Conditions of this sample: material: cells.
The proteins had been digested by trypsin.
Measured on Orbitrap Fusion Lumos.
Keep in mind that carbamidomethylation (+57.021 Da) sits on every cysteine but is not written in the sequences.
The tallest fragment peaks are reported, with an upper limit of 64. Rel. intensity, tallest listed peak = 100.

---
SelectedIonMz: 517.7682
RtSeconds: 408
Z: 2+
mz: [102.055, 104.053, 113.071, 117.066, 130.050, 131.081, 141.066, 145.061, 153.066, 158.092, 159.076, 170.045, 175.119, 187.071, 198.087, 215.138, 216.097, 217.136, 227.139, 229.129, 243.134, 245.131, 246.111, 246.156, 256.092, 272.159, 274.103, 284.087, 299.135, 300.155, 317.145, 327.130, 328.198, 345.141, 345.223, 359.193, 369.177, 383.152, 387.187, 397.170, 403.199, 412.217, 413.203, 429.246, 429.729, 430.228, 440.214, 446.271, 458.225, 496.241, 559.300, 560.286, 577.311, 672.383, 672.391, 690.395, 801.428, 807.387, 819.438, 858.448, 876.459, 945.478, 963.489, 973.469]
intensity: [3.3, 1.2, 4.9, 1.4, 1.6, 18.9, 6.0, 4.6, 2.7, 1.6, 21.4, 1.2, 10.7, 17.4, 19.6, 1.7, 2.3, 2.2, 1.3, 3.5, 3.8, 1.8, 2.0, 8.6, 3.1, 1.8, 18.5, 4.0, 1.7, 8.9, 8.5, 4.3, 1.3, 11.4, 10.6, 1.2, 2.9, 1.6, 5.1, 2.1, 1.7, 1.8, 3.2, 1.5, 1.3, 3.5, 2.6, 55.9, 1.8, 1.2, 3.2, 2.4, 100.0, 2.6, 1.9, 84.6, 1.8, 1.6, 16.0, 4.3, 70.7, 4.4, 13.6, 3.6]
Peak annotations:
- immonium E, 102.055
- immonium M, 104.053
- int. SG-CO, 117.066
- a2, 131.081
- b2-H2O, 141.066
- int. SG, 145.061
- y1-NH3, 158.092
- b2, 159.076
- y1, 175.119
- int. GE, 187.071
- b3-H2O, 198.087
- int. EL-CO, 215.138
- b3, 216.097
- int. LM-CO, 217.136
- y2-NH3, 229.129
- int. EL, 243.134
- int. LM, 245.131
- y2, 246.156
- int. SGE-H2O, 256.092
- int. TVA, 272.159
- int. SGE, 274.103
- int. GEL, 300.155
- a4, 317.145
- b4-H2O, 327.130
- y3-NH3, 328.198
- b4, 345.141
- y3, 345.223
- int. SGEL, 387.187
- int. MTVA, 403.199
- y4-NH3, 429.246
- y8-H2O 2+, 429.729
- a5, 430.228
- b5-H2O, 440.214
- y4, 446.271
- b5, 458.225
- y5-H2O, 559.300
- y5-NH3, 560.286
- y5, 577.311
- y6-H2O, 672.383
- y6, 690.395
- y7-H2O, 801.428
- y7, 819.438
- y8-H2O, 858.448
- y8, 876.459
- y9-H2O, 945.478
- y9, 963.489
Candidate sequences: {"ASGELMTVAR": "firm"}
Mods: none | Mass error: -0.8 ppm | Explained intensity: 93% | Neutral mass: 1033.522 Da | Order not fixed by the main ion series: none